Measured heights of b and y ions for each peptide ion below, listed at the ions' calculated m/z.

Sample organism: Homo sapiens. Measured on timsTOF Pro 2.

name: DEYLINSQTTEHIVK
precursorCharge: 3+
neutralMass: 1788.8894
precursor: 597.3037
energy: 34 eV
peak_mz: [245.077,246.181,408.140,496.324,578.801,625.367,726.414,827.462,955.521,1042.553,1156.596,1269.680]
rel: [51,100,21,57,29,56,53,21,80,54,30,41]
annotation: ["b2","y2","b3","y4","y10++","y5","y6","y7","y8","y9","y10","y11"]

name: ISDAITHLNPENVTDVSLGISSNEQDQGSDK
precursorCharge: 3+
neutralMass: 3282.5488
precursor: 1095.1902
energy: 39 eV
peak_mz: [406.193,649.279,654.289,702.859,777.337,782.858,810.897,860.431,906.380,940.429,965.505,989.000,1020.423,1045.542,1089.058,1107.455,1194.487,1364.592,1477.677,1569.229,1663.777]
rel: [61,49,58,75,79,78,59,66,59,73,55,87,42,94,100,56,82,71,56,37,24]
annotation: ["y4","y6","y12++","b13++","y7","y15++","b15++","b16++","y8","y18++","b9","b19++","y9","b20++","b21++","y10","y11","y13","y14","b30++","y16"]

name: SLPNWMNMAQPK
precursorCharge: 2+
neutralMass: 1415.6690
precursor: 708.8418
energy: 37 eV
peak_mz: [244.166,443.261,574.302,688.345,819.385,1005.464,1119.507]
rel: [100,96,65,83,40,49,62]
annotation: ["y2","y4","y5","y6","y7","y8","y9"]

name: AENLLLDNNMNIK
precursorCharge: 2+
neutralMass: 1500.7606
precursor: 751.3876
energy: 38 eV
peak_mz: [315.130,374.240,428.214,541.298,654.382,733.366,848.393,961.477,1074.561,1187.645]
rel: [86,100,64,44,47,81,39,53,69,45]
annotation: ["b3","y3","b4","b5","b6","y6","y7","y8","y9","y10"]

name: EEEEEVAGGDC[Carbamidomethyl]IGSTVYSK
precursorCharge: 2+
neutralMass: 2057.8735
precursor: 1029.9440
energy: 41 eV
peak_mz: [397.208,496.277,517.178,646.220,684.356,741.378,745.289,816.326,854.462,873.347,1014.492,1129.519,1186.541,1205.426,1243.562,1314.599,1318.510,1413.668,1662.680]
rel: [40,100,34,31,39,76,39,48,40,27,20,39,31,8,42,55,23,48,16]
annotation: ["y3","y4","b4","b5","y6","y7","b6","b7","y8","b8","y9","y10","y11","b11","y12","y13","b12","y14","b16"]

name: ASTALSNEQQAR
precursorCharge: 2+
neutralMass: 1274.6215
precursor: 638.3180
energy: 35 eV
peak_mz: [331.161,444.245,502.273,631.316,745.359,774.363,832.391,945.475,1016.512,1117.560]
rel: [100,32,50,35,52,19,69,39,35,35]
annotation: ["b4","b5","y4","y5","y6","b8","y7","y8","y9","y10"]

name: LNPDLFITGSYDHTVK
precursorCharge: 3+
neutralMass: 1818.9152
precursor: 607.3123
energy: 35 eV
peak_mz: [325.187,347.229,440.214,484.288,553.298,599.315,634.320,690.862,700.366,762.378,849.410,906.432,1007.479,1120.563,1267.632,1495.743]
rel: [35,52,45,100,15,18,8,63,34,6,75,17,59,20,24,46]
annotation: ["b3","y3","b4","y4","b5","y5","y11++","y12++","b6","y6","y7","y8","y9","y10","y11","y13"]

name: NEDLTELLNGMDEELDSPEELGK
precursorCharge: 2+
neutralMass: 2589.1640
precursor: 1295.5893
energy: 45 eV
peak_mz: [472.204,573.251,702.294,874.415,928.462,1245.584]
rel: [81,72,16,43,28,100]
annotation: ["b4","b5","b6","y8","b8","y11"]

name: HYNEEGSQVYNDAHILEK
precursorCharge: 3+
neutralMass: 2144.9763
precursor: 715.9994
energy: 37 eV
peak_mz: [301.130,389.239,409.159,415.172,470.248,473.188,522.723,544.215,551.780,601.314,639.382,673.258,710.420,730.279,817.311,825.446,879.379,939.489,945.370,1044.438,1102.553,1201.621,1207.501,1436.571]
rel: [74,87,100,9,50,91,84,90,68,67,58,46,74,53,96,41,50,70,57,11,38,19,46,29]
annotation: ["b2","y3","b7++","b3","y8++","b8++","b9++","b4","y9++","y10++","y5","b5","y6","b6","b7","y7","b15++","y8","b8","b9","y9","y10","b10","b12"]